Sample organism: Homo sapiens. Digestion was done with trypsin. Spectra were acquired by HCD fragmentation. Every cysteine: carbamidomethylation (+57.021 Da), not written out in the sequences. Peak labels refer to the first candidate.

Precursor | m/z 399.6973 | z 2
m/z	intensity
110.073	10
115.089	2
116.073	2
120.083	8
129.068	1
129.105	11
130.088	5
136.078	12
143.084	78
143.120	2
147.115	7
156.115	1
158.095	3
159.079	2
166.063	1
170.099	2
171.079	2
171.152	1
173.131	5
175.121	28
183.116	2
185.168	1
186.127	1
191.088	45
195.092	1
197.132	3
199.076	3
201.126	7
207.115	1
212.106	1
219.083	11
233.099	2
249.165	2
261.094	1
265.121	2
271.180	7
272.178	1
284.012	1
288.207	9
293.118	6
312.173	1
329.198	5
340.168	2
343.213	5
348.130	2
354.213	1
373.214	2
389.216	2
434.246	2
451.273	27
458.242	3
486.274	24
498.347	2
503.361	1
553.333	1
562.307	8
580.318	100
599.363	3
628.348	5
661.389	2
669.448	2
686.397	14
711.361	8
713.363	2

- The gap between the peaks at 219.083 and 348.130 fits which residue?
  Subtraction gives 129.047, which matches the residue mass of glutamate (E) (129.043).

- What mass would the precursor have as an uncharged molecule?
  797.380 Da; that is (m/z − 1.00728) times 2.

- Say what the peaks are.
  136.078 (immonium Y) | 158.095 (y1-NH3) | 175.121 (y1) | 191.088 (a2) | 219.083 (b2) | 233.099 (int. ME-CO) | 261.094 (int. ME) | 265.121 (int. EY-CO) | 271.180 (y2-NH3) | 288.207 (y2) | 293.118 (int. EY) | 348.130 (b3) | 434.246 (y3-NH3) | 451.273 (y3) | 562.307 (y4-H2O) | 580.318 (y4) | 711.361 (y5)

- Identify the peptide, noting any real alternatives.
  SMEYLR
Probability correct: 99%
Other contenders: none

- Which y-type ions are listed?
  y1, y2, y3, y4 and y5.

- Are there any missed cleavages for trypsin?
  No missed cleavages.